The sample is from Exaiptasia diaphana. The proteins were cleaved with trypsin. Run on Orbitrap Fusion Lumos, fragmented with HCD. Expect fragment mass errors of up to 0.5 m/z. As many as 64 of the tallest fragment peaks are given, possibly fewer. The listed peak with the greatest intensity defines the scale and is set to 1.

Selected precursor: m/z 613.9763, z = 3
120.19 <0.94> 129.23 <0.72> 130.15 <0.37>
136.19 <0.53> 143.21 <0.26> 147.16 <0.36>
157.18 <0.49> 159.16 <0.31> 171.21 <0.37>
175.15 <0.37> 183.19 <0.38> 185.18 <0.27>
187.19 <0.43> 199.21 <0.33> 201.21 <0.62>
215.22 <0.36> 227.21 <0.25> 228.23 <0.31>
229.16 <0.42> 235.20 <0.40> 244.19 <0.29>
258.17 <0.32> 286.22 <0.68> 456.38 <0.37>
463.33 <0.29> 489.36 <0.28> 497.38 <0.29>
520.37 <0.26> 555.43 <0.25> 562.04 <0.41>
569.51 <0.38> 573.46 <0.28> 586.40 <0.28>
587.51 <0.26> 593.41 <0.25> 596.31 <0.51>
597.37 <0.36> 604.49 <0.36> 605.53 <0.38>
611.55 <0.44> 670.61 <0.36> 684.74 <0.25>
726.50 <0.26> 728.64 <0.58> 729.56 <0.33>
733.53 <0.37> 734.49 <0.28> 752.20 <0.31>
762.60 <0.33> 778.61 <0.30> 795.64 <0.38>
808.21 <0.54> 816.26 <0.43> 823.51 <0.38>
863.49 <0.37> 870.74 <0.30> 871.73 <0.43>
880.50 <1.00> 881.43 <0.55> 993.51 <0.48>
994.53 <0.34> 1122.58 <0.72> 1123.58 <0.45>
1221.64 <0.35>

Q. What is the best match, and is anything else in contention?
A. VGEVSFVEIFEDEKGR
Confidence in the match: almost certain

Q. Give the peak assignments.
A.
880.50  y_7
120.19  immonium F
129.23  a_2
1122.58  y_9
286.22  b_3
728.64  y_12++
881.43  y_7 isotope
157.18  b_2
993.51  y_8
1123.58  y_9 isotope
611.55  y_10++
562.04  y_9++
733.53  y_6
175.15  y_1
604.49  y_5
1221.64  y_10
994.53  y_8 isotope
258.17  a_3
497.38  y_8++
489.36  y_4
586.40  y_5-H2O
684.74  y_11++

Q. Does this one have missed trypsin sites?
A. 1 missed, following K14.

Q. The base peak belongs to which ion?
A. The peak at m/z 880.50 is y_7: the last 7 residues (FEDEKGR), charge 1+.